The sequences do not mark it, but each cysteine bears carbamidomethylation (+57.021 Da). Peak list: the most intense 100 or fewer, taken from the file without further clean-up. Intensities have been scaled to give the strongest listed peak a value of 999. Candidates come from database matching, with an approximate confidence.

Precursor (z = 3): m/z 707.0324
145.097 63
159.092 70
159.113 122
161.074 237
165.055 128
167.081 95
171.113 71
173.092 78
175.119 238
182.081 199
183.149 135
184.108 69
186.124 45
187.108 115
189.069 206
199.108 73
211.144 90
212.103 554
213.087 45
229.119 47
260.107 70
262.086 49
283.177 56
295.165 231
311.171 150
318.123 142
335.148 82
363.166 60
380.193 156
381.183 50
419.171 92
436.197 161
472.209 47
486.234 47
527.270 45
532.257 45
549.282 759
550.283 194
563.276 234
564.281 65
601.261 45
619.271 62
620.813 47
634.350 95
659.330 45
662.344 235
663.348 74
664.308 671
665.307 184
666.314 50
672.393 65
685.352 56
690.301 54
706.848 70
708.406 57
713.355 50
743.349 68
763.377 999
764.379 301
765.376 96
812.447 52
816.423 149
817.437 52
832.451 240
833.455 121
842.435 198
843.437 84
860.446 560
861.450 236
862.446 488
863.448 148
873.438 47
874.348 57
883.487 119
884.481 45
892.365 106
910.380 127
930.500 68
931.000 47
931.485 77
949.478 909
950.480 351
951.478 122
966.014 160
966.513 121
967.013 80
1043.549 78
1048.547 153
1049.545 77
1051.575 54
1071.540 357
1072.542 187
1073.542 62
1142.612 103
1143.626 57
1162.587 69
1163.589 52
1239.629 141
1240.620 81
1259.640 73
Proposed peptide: GMAFRVPTPNVSVVDLTCR
Confidence in the match: 99%
Mods: only the fixed ones
Calculated mass: 2118.0714 Da
Error: +1.9 ppm
Intensity explained: 76%
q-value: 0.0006
Precursor neutral mass: 2118.075 Da
Cleavage: one end was not made by the enzyme
Peak identities:
m/z 159.11: internal VS-CO
m/z 161.07: a2
m/z 171.11: internal PT-CO
m/z 175.12: y1
m/z 184.11: internal PN-CO
m/z 187.11: internal VS
m/z 189.07: b2
m/z 199.11: internal PT
m/z 212.10: internal PN
m/z 229.12: internal DL
m/z 260.11: b3
m/z 262.09: internal TC
m/z 311.17: internal PNV
m/z 318.12: y2-NH3
m/z 335.15: y2
m/z 419.17: y3-NH3
m/z 436.20: y3
m/z 527.27: b10-H2O++
m/z 532.26: y4-NH3
m/z 549.28: y4
m/z 550.28: y4 iso1
m/z 563.28: b5
m/z 564.28: b5 iso1
m/z 620.81: b12-NH3++
m/z 634.35: a6
m/z 662.34: b6
m/z 663.35: b6 iso1
m/z 664.31: y5
m/z 665.31: y5 iso1
m/z 666.31: y5 iso2
m/z 763.38: y6
m/z 764.38: y6 iso1
m/z 765.38: y6 iso2
m/z 832.45: a8
m/z 833.46: a8 iso1
m/z 860.45: b8
m/z 861.45: b8 iso1
m/z 862.45: y7
m/z 863.45: y7 iso1
m/z 930.50: y16++
m/z 931.00: y16++ iso1
m/z 949.48: y8
m/z 950.48: y8 iso1
m/z 951.48: y8 iso2
m/z 966.01: y17++
m/z 966.51: y17++ iso1
m/z 967.01: y17++ iso2
m/z 1043.55: a10
m/z 1048.55: y9
m/z 1049.55: y9 iso1
m/z 1071.54: b10
m/z 1072.54: b10 iso1
m/z 1073.54: b10 iso2
m/z 1162.59: y10
m/z 1163.59: y10 iso1
m/z 1239.63: b12-H2O
m/z 1259.64: y11

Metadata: The material is from Equus caballus. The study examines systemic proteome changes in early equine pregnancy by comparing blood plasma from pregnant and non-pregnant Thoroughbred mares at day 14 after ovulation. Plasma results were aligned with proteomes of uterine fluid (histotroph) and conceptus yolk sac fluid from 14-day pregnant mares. Digestion: trypsin. Fragmentation | HCD.